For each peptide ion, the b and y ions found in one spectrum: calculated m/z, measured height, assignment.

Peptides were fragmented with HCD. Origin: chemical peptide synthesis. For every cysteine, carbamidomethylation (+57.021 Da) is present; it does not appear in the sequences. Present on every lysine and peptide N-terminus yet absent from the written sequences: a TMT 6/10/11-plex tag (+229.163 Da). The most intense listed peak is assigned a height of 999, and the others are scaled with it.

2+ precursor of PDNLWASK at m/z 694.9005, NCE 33
376.276; 240 "y(1)",
442.250; 999 "b(2)",
463.308; 367 "y(2)",
534.345; 430 "y(3)",
556.293; 278 "b(3)",
669.377; 392 "b(4)",
720.424; 468 "y(4)",
833.508; 126 "y(5)",
855.456; 190 "b(5)",
926.493; 139 "b(6)",
947.551; 379 "y(6)",
1013.525; 51 "b(7)",
1062.578; 38 "y(7)"

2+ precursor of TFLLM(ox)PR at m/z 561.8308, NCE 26
175.119; 271 "y(1)",
272.172; 234 "y(2)",
331.218; 419 "b(1)",
478.286; 222 "b(2)",
532.291; 185 "y(4)",
591.370; 419 "b(3)",
645.375; 148 "y(5)",
704.454; 826 "b(4)",
792.444; 407 "y(6)",
851.490; 999 "b(5)"

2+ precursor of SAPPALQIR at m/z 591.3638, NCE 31
175.119; 430 "y(1)",
288.203; 30 "y(2)",
317.202; 360 "b(1)",
388.239; 749 "b(2)",
397.748; 80 "y(7)++",
485.292; 40 "b(3)",
653.382; 460 "b(5)",
697.436; 130 "y(6)",
766.466; 340 "b(6)",
794.488; 999 "y(7)",
865.525; 340 "y(8)",
894.525; 410 "b(7)",
1007.609; 190 "b(8)"

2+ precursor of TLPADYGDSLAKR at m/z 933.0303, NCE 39
175.119; 220 "y(1)",
331.218; 999 "b(1)",
444.302; 490 "b(2)",
532.377; 50 "y(2)",
569.825; 90 "y(8)++",
603.414; 30 "y(3)",
612.392; 20 "b(4)",
711.383; 60 "y(11)++",
716.498; 20 "y(4)",
727.419; 240 "b(5)",
767.925; 20 "y(12)++",
803.530; 440 "y(5)",
975.578; 30 "y(7)",
1062.531; 50 "b(8)",
1138.642; 200 "y(8)",
1253.669; 50 "y(9)",
1421.759; 140 "y(11)",
1534.843; 30 "y(12)"

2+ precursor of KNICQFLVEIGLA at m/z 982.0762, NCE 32
203.139; 20 "y(2)",
587.428; 10 "b(1)",
625.360; 310 "b(6)++",
681.902; 599 "b(7)++",
731.436; 519 "b(8)++",
795.958; 999 "b(9)++",
814.555; 20 "b(3)",
852.500; 120 "b(10)++",
881.010; 250 "b(11)++",
937.552; 30 "b(12)++",
1102.644; 20 "b(5)",
1249.713; 30 "b(6)",
1362.797; 40 "b(7)",
1461.865; 20 "b(8)",
1590.908; 10 "b(9)"

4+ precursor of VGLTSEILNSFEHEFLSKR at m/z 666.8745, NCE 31
175.119; 30 "y(1)",
382.559; 30 "y(7)+++",
474.596; 30 "y(9)+++",
499.344; 120 "b(3)",
503.607; 40 "y(10)+++",
504.806; 30 "y(6)++",
541.621; 60 "y(11)+++",
573.335; 190 "y(7)++",
579.316; 100 "y(12)+++",
600.392; 160 "b(4)",
617.010; 40 "y(13)+++",
637.856; 120 "y(8)++",
687.424; 130 "b(5)",
711.391; 250 "y(9)++",
754.907; 430 "y(10)++",
811.928; 999 "y(11)++",
816.466; 729 "b(6)",
868.470; 549 "y(12)++",
925.012; 120 "y(13)++",
929.551; 380 "b(7)",
1008.604; 20 "y(6)",
1042.635; 60 "b(8)"

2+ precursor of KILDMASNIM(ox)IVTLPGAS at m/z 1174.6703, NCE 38
234.108; 31 "y(3)",
331.161; 562 "y(4)",
444.245; 78 "y(5)",
587.428; 172 "b(1)",
700.512; 62 "b(2)",
722.934; 999 "b(9)++",
796.451; 889 "b(10)++",
813.596; 94 "b(3)",
852.993; 94 "b(11)++",
928.623; 343 "b(4)",
1059.664; 125 "b(5)",
1130.701; 156 "b(6)",
1217.733; 78 "b(7)",
1331.776; 203 "b(8)",
1444.860; 94 "b(9)"

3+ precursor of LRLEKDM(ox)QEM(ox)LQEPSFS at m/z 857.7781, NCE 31
253.118; 402 "y(2)",
340.150; 97 "y(3)",
343.254; 42 "b(1)",
437.203; 999 "y(4)",
566.246; 69 "y(5)",
607.387; 680 "b(6)++",
741.482; 55 "b(4)",
809.455; 222 "b(9)++",
882.973; 139 "b(10)++",
1003.544; 250 "b(12)++",
1068.066; 430 "b(13)++"

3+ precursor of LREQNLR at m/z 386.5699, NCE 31
175.119; 999 "y(1)",
250.181; 120 "b(2)++",
288.203; 260 "y(2)",
314.703; 100 "b(3)++",
343.254; 290 "b(1)",
378.732; 130 "b(4)++",
402.246; 340 "y(3)",
408.228; 90 "y(6)++",
435.753; 749 "b(5)++",
492.295; 390 "b(6)++",
530.305; 320 "y(4)",
628.398; 150 "b(3)",
659.347; 190 "y(5)",
870.500; 60 "b(5)"

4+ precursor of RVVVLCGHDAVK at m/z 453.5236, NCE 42
193.639; 110 "b(1)++",
243.174; 40 "b(2)++",
292.708; 130 "b(3)++",
342.242; 290 "b(4)++",
376.276; 999 "y(1)",
384.229; 160 "b(8)+++",
386.271; 50 "b(1)",
398.784; 320 "b(5)++",
399.737; 40 "y(5)++",
422.571; 370 "b(9)+++",
428.248; 10 "y(6)++",
446.250; 30 "b(10)+++",
475.344; 430 "y(2)",
478.799; 529 "b(6)++",
507.310; 699 "b(7)++",
546.381; 340 "y(3)",
564.805; 10 "y(8)++",
575.839; 40 "b(8)++",
584.408; 40 "b(3)",
633.353; 90 "b(9)++",
661.408; 170 "y(4)",
683.477; 90 "b(4)",
796.561; 50 "b(5)",
855.489; 10 "y(6)",
1013.613; 20 "b(7)"

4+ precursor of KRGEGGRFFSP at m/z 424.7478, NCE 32
116.071; 999 "y(1)",
203.103; 240 "y(2)",
248.515; 60 "b(2)+++",
267.522; 40 "b(3)+++",
294.218; 40 "b(1)++",
310.536; 140 "b(4)+++",
329.543; 10 "b(5)+++",
372.268; 20 "b(2)++",
400.584; 480 "b(7)+++",
449.607; 100 "b(8)+++",
498.630; 200 "b(9)+++",
527.640; 420 "b(10)+++",
767.383; 60 "y(7)",
953.448; 20 "y(9)"

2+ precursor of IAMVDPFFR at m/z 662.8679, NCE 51
175.119; 939 "y(1)",
322.187; 220 "y(2)",
343.254; 709 "b(1)",
414.291; 999 "b(2)",
469.256; 80 "y(3)",
545.332; 579 "b(3)",
566.309; 869 "y(4)",
644.400; 100 "b(4)",
759.427; 300 "b(5)"

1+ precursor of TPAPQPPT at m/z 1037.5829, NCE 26
217.118; 10 "y(2)",
314.171; 380 "y(3)",
331.218; 120 "b(1)",
499.308; 400 "b(3)",
539.282; 180 "y(5)",
596.361; 20 "b(4)",
610.320; 20 "y(6)",
707.372; 460 "y(7)",
724.419; 999 "b(5)",
821.472; 60 "b(6)"

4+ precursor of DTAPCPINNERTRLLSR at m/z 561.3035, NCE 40
175.119; 220 "y(1)",
262.151; 20 "y(2)",
301.195; 40 "y(7)+++",
345.197; 170 "b(1)",
375.235; 30 "y(3)",
446.245; 330 "b(2)",
451.288; 30 "y(7)++",
488.319; 40 "y(4)",
490.283; 140 "y(12)+++",
517.282; 999 "b(3)",
575.977; 90 "y(14)+++",
614.335; 40 "b(4)",
629.852; 50 "y(10)++",
633.339; 20 "y(16)+++",
686.394; 30 "y(11)++",
734.921; 170 "y(12)++",
774.365; 130 "b(5)",
814.936; 20 "y(13)++",
863.462; 50 "y(14)++"